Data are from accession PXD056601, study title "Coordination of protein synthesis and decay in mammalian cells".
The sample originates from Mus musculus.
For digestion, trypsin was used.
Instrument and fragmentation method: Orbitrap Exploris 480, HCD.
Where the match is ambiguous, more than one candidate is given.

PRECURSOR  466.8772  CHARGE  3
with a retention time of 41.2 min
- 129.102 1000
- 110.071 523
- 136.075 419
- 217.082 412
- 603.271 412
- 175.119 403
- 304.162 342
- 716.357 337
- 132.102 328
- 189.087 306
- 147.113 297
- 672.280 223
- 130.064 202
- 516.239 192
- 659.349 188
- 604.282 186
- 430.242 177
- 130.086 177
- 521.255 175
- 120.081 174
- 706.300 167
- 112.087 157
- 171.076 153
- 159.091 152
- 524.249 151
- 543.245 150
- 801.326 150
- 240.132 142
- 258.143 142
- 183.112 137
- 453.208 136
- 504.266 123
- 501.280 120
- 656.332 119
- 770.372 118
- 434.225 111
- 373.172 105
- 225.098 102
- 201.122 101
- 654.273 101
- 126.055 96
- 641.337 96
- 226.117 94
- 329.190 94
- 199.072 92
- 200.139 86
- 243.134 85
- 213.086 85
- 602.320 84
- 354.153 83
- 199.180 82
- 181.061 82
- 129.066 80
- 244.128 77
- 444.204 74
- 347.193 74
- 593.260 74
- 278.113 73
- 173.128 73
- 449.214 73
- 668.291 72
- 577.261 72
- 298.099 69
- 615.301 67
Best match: AKESWEM[Oxidation]SSAEK
Probability: 0.90
Also possible: none close
Elemental formula: C58H91N15O23S | Precursor error: -2.5 ppm | Explained intensity: 22% | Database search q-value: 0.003 | Taxon: Mus musculus | Neutral mass: 1397.610 Da | Order taken from the database: A1-K2, E3-E6, A10-E11
Peaks accounted for: {"y1-H2O+": 129.10, "y1-NH3+": 130.09, "y1+": 147.11, "imm. W": 159.09, "b2-NH3+": 183.11, "b2+": 200.14, "y2-H2O+": 258.14, "y3+": 347.19, "y4+": 434.23, "y5+": 521.26, "y6+": 668.29}
Probable second peptide in the scan: HSLDASQGTATGPR [z=3] - y1+ 175.12, b2+ 225.10, y3+ 329.19, y4+ 430.24, b4+ 453.21, y5+ 501.28, b5+ 524.25, y7+ 659.35